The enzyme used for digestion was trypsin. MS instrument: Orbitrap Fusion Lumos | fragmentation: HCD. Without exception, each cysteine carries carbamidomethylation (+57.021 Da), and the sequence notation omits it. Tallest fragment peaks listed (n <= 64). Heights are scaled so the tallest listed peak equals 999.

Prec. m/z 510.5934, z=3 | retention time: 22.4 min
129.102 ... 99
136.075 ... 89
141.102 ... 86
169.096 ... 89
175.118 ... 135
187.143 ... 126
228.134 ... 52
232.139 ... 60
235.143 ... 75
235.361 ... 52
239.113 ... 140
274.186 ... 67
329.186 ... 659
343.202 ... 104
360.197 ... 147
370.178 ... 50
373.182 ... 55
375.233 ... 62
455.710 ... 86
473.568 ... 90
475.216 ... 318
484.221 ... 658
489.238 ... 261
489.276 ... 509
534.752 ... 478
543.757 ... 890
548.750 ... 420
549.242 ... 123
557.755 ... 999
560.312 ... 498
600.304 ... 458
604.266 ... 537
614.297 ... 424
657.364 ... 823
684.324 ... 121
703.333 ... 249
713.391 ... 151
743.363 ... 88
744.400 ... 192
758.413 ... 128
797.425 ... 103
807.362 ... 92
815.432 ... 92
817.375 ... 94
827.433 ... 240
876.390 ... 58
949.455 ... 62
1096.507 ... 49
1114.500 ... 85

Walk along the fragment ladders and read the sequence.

Precursor m/z 510.5934, charge 3+, neutral mass 1528.758 Da.

y ladder as read from the C-terminus, with water plus a proton (19.018) as the base:
y1 175.118: +156.100 = R
y2 232.139: +57.021 = G
y3 360.197: +128.058 = Q
y4 489.238: +129.041 = E
y5 604.266: +115.028 = D
y6 703.333: +99.067 = V
y7 817.375: +114.042 = N
Subtracting the last y ion from MH+: 712.39 = a gap of unknown composition

Start at 1.007 (a proton) and follow the b series from the N-terminus:
b(n) 373.182: +372.175 = maybe W + W
b(n) 600.304: +227.122 = tentatively A + R, or L/I + N, or Q + V, order unknown
b(n) 713.391: +113.087 = L/I
b(n) 827.433: +114.042 = N

The steps fix {372.175}{227.122}LNVDEQGR, where a mass stands for residues that they leave open. Each L may be isoleucine.

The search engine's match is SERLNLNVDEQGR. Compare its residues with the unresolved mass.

SER weighs 372.176, for the gap of 372.175.
LN weighs 227.127, for the gap of 227.122.
Whole peptide: calculated 1528.759 Da, measured 1528.758.

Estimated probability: 99%
What each peak is:
* 175.118 = y1
* 232.139 = y2
* 360.197 = y3
* 373.182 = b3
* 489.238 = y4
* 600.304 = b5
* 604.266 = y5
* 703.333 = y6
* 713.391 = b6
* 817.375 = y7
* 827.433 = b7
Likely also present: HTVYTHGNGFIASPANTVR, charge 4, m/z 511.26; its peaks: b2 239.113, y2 274.186, y3 375.233, y4 489.276, y5 560.312, y6 657.364, y7 744.400, y8 815.432, b10 1114.500